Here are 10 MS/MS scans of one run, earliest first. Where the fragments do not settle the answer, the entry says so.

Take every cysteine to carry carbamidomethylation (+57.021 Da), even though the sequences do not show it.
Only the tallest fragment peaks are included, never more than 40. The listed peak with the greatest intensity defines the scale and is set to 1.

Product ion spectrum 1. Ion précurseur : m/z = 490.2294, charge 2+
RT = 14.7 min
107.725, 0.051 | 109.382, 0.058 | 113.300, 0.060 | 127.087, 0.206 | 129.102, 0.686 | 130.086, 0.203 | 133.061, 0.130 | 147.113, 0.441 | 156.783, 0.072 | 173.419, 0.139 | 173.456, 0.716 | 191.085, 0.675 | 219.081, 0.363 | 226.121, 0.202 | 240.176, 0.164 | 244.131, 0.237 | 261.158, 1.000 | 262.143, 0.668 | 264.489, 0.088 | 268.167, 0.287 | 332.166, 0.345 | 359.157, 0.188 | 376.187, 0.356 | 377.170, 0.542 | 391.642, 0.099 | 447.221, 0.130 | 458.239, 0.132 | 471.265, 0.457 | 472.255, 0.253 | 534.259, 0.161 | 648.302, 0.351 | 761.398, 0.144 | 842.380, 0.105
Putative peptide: M(+15.99)AINSAN(+0.98)NK (confidence 80%); or M(+15.99)AINSANN(+0.98)K (confidence 15%)
Peak identities (best match): 129.102 (y1-18), 130.086 (y1-17), 147.113 (y1), 191.085 (a2), 219.081 (b2), 244.131 (y2-17), 261.158 (y2), 268.167 (b3-64), 332.166 (b3), 359.157 (y3-17), 376.187 (y3), 447.221 (y4), 534.259 (y5), 648.302 (y6), 761.398 (y7)

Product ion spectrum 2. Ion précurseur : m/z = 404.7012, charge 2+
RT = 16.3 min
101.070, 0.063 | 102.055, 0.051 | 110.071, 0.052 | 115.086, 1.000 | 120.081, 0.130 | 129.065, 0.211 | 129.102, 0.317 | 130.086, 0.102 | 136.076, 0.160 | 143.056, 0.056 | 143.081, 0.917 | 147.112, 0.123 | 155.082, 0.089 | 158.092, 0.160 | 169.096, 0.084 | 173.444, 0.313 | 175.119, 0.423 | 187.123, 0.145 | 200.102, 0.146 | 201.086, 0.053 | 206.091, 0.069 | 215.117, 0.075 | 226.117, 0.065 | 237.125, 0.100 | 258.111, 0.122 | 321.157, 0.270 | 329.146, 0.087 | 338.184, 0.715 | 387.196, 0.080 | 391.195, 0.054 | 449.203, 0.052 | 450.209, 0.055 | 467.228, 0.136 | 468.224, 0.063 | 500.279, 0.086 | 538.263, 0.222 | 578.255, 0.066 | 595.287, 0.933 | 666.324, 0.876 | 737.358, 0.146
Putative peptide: AAAGAEYR (confidence 99%)
Chemical formula: C34H53N11O12
Theoretical neutral mass: 807.3875 Da
Error: +0.4 ppm
Intensity explained: 76%
Backbone bonds with an ion: 7 of 7
Residues whose order the peaks leave open: none
Peak identities: 101.070 (AG-28 internal), 102.055 (imm E), 115.086 (a2), 129.065 (AG internal), 136.076 (imm Y), 143.081 (b2), 158.092 (y1-17), 175.119 (y1), 200.102 (AAG internal), 201.086 (AE internal), 258.111 (GAE internal), 321.157 (y2-17), 329.146 (AGAE internal), 338.184 (y2), 467.228 (y3), 538.263 (y4), 578.255 (y5-17), 595.287 (y5), 666.324 (y6), 737.358 (y7)

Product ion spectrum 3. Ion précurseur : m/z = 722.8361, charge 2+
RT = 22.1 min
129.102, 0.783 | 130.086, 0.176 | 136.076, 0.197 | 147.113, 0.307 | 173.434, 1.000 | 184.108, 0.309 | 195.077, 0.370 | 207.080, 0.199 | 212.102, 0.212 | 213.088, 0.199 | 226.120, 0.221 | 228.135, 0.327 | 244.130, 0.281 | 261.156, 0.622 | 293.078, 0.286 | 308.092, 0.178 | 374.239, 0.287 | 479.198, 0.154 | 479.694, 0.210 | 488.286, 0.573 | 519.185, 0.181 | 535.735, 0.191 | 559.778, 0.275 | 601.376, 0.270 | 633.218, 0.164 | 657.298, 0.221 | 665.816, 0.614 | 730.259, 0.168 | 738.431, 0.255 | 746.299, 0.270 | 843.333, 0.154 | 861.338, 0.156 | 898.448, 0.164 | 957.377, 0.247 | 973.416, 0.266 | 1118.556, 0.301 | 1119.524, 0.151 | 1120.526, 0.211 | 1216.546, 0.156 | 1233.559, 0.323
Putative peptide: NPN(+0.98)GYCHINLNK (confidence 90%)
Chemical formula: C61H93N19O20S
Theoretical neutral mass: 1443.6565 Da
Error: +0.8 ppm
Intensity explained: 67%
Backbone bonds with an ion: 10 of 11
Residues whose order the peaks leave open: G4-Y5
Peak identities: 129.102 (y1-18), 130.086 (y1-17), 136.076 (imm Y), 147.113 (y1), 184.108 (a2), 195.077 (b2-17), 212.102 (b2), 213.088 (PN(+0.98) internal), 228.135 (IN internal), 244.130 (y2-17), 261.156 (y2), 374.239 (y3), 479.198 (b8^2+), 488.286 (y4), 559.778 (y9^2+), 601.376 (y5), 657.298 (y11-17^2+), 665.816 (y11^2+), 730.259 (PN(+0.98)GYCH internal), 738.431 (y6), 898.448 (y7), 957.377 (b8), 1118.556 (y9), 1216.546 (y10-17), 1233.559 (y10)

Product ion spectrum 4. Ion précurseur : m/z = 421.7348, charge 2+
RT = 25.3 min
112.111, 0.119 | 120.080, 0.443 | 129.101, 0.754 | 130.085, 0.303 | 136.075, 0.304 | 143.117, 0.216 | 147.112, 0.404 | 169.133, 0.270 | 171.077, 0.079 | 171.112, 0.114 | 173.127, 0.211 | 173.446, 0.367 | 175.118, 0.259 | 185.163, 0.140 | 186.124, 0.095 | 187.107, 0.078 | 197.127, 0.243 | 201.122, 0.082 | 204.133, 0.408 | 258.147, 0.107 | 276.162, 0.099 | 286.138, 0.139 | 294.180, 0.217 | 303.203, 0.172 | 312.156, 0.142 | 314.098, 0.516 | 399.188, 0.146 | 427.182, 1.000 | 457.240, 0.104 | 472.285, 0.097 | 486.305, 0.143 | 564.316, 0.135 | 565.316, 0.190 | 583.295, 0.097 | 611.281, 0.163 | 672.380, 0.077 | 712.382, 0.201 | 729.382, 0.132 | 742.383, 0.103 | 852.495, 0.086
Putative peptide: (+26.02)-IGDDLVGK (confidence 85%); or other (confidence 15%)
Theoretical neutral mass: 841.4545 Da
Error: +0.6 ppm
Intensity explained: 46%
Backbone bonds with an ion: 6 of 7
Residues whose order the peaks leave open: I1-G2
Peak identities: 112.111 (a1), 129.101 (y1-18), 130.085 (y1-17), 147.112 (y1), 169.133 (a2), 186.124 (y2-18), 187.107 (y2-17), 197.127 (b2), 204.133 (y2), 303.203 (y3), 312.156 (b3), 399.188 (a4), 427.182 (b4)

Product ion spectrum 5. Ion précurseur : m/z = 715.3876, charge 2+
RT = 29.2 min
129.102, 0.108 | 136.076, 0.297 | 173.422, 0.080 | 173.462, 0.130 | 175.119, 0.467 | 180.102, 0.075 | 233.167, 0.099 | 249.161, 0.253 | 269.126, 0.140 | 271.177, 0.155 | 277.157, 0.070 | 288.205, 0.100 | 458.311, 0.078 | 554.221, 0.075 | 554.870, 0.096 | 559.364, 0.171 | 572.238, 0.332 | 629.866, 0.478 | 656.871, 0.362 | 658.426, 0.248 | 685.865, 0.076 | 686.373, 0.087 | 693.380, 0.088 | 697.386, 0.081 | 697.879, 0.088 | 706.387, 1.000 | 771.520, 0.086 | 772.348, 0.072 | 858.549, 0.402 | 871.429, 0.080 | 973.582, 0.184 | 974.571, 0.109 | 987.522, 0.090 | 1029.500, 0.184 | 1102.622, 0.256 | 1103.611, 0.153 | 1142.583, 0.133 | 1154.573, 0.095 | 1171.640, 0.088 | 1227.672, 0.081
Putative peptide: (+42.01)-EREDSIVTGIIR (confidence 80%); or other (confidence 20%)
Peak identities: 175.119 (y1), 271.177 (y2-17), 288.205 (y2), 458.311 (y4), 554.221 (b4-18), 559.364 (y5), 572.238 (b4), 629.866 (y11^2+), 658.426 (y6), 706.387 (prec-18^2+), 771.520 (y7), 772.348 (b6), 858.549 (y8), 871.429 (b7), 973.582 (y9), 1029.500 (b9), 1102.622 (y10), 1142.583 (b10)

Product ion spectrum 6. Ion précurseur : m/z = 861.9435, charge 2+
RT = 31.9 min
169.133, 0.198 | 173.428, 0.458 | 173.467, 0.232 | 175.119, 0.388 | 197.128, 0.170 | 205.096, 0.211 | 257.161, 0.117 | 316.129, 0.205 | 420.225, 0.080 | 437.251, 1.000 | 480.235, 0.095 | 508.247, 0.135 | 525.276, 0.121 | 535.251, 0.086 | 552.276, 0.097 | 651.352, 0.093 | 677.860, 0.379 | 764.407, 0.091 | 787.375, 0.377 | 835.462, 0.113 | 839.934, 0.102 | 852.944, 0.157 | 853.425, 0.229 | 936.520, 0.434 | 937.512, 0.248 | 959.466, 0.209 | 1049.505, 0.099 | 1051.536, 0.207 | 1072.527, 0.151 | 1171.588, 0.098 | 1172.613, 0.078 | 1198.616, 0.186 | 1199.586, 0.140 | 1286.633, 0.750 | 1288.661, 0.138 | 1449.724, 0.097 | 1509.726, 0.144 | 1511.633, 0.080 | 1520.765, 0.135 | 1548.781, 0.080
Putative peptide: (+26.02)-VAGDRFDTAIVDYVR (confidence 85%); or other (confidence 15%)
Theoretical neutral mass: 1721.8737 Da
Error: -0.7 ppm
Intensity explained: 75%
Backbone bonds with an ion: 12 of 14
Residues whose order the peaks leave open: V1-A2, G3-D4
Peak identities: 169.133 (a2), 175.119 (y1), 197.128 (b2), 257.161 (y2-17), 420.225 (y3-17), 437.251 (y3), 480.235 (b9^2+), 508.247 (b5-17), 525.276 (b5), 535.251 (y4-17), 552.276 (y4), 651.352 (y5), 677.860 (y11^2+), 787.375 (b7), 835.462 (y7), 852.944 (prec-18^2+), 853.425 (prec-17^2+), 936.520 (y8), 959.466 (b9), 1051.536 (y9), 1072.527 (b10), 1171.588 (b11), 1198.616 (y10), 1286.633 (b12), 1449.724 (b13), 1509.726 (y13-17), 1520.765 (a14), 1548.781 (b14)

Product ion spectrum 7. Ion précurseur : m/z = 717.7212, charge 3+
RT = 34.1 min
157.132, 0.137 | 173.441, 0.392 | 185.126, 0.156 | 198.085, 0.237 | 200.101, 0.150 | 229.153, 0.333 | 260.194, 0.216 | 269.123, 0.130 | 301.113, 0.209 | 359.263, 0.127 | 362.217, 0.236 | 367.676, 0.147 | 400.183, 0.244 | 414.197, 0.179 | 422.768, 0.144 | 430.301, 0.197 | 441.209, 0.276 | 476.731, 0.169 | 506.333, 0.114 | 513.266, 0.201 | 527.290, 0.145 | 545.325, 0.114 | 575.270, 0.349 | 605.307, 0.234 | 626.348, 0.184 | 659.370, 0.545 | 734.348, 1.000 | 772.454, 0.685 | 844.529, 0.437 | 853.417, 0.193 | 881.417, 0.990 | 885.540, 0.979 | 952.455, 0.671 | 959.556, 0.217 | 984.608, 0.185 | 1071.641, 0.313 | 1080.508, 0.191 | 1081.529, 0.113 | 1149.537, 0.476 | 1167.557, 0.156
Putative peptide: (+26.02)-VVHGGEEFAQSVLINDAVLK (confidence 75%); or other (confidence 25%)
Peak identities: 200.101 (AQ internal), 260.194 (y2), 301.113 (NDA internal), 359.263 (y3), 362.217 (b3), 367.676 (b7^2+), 400.183 (NDAV internal), 414.197 (INDA internal), 430.301 (y4), 441.209 (b8^2+), 476.731 (b9^2+), 545.325 (y5), 575.270 (b11-18^2+), 605.307 (b6), 659.370 (y6), 734.348 (b7), 772.454 (y7), 853.417 (a8), 881.417 (b8), 885.540 (y8), 952.455 (b9), 984.608 (y9), 1071.641 (y10), 1080.508 (b10), 1149.537 (b11-18), 1167.557 (b11)

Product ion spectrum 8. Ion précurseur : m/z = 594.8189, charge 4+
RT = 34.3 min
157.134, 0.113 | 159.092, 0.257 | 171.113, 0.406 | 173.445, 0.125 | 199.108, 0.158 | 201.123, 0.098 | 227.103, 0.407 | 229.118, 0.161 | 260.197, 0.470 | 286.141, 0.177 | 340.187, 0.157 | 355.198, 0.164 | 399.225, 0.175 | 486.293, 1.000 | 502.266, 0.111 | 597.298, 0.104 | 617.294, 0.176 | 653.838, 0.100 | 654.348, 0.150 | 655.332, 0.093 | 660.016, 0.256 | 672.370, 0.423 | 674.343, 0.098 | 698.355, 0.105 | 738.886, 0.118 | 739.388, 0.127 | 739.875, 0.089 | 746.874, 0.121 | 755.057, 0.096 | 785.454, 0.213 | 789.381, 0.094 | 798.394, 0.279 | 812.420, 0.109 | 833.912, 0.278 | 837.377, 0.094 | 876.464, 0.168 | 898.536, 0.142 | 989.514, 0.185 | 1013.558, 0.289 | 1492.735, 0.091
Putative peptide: LGLDPEKFN(+0.98)GYKDLLWPELK (confidence 95%)
Chemical formula: C113H170N24O32
Theoretical neutral mass: 2375.2413 Da
Error: +2.2 ppm
Intensity explained: 79%
Backbone bonds with an ion: 13 of 19
Residues whose order the peaks leave open: P5-E6, N9-K12, P17-E18, L19-K20
Peak identities: 159.092 (imm W), 171.113 (b2), 199.108 (PE-28 internal), 201.123 (LD-28 internal), 227.103 (PE internal), 229.118 (LD internal), 260.197 (y2), 286.141 (GLD internal), 340.187 (PEL internal), 355.198 (PEK internal), 399.225 (b4), 486.293 (y4), 502.266 (PEKF internal), 617.294 (PEKFN(+0.98) internal), 655.332 (y5-17), 660.016 (y16^3+), 672.370 (y5), 698.355 (y17^3+), 738.886 (y12^2+), 739.388 (y12^2+ 13C), 739.875 (b13^2+), 755.057 (y19^3+), 785.454 (y6), 812.420 (y13^2+), 876.464 (y14^2+), 898.536 (y7), 989.514 (y16^2+), 1013.558 (y8)

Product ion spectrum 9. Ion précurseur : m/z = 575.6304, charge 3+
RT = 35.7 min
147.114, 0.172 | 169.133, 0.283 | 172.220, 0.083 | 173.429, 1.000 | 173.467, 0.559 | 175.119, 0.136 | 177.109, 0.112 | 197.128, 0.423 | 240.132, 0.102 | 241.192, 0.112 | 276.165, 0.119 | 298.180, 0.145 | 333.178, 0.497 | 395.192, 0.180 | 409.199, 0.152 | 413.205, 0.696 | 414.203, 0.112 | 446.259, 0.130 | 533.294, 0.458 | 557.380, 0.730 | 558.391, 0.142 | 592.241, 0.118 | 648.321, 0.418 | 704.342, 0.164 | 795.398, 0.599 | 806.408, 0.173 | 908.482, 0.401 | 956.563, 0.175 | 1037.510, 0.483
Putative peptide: (+26.02)-LGTDFKELFDSIGEK (confidence 90%)
Theoretical neutral mass: 1723.8669 Da
Error: +1.4 ppm
Intensity explained: 55%
Backbone bonds with an ion: 11 of 14
Residues whose order the peaks leave open: L1-G2, F5-K6, G13-E14
Peak identities: 147.114 (y1), 169.133 (a2), 197.128 (b2), 298.180 (b3), 333.178 (y3), 395.192 (b4-18), 413.205 (b4), 446.259 (y4), 533.294 (y5), 648.321 (y6), 795.398 (y7), 908.482 (y8), 1037.510 (y9)

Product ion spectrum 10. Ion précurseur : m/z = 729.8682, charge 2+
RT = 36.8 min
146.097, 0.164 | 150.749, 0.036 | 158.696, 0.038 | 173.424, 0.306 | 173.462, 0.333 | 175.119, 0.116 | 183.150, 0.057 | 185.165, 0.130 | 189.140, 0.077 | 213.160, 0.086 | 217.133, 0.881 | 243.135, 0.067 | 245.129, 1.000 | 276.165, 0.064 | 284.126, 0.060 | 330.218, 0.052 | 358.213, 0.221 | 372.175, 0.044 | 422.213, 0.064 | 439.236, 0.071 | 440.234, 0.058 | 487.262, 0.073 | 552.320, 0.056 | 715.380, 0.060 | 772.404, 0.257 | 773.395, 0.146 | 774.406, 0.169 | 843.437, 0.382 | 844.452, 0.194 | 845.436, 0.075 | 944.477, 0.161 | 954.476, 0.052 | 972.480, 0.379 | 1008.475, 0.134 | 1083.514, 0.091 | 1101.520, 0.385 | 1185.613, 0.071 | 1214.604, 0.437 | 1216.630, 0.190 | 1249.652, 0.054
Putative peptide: (+26.02)-FALEEAGYIYTR (confidence 85%); or other (confidence 15%)
Theoretical neutral mass: 1457.7191 Da
Error: +1.9 ppm
Intensity explained: 67%
Backbone bonds with an ion: 10 of 11
Residues whose order the peaks leave open: F1-A2
Peak identities: 146.097 (a1), 175.119 (y1), 217.133 (a2), 243.135 (LE internal), 245.129 (b2), 276.165 (y2), 330.218 (a3), 358.213 (b3), 372.175 (LEE internal), 439.236 (y3), 487.262 (b4), 552.320 (y4), 715.380 (y5), 772.404 (y6), 843.437 (y7), 954.476 (y8-18), 972.480 (y8), 1083.514 (y9-18), 1101.520 (y9), 1214.604 (y10)

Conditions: This sample is of Fusobacterium nucleatum subsp. nucleatum ATCC 23726 origin. Recorded for this sample: strain: ATCC 23726. The peptides come from proteins digested with trypsin. Measured on Orbitrap Fusion (HCD).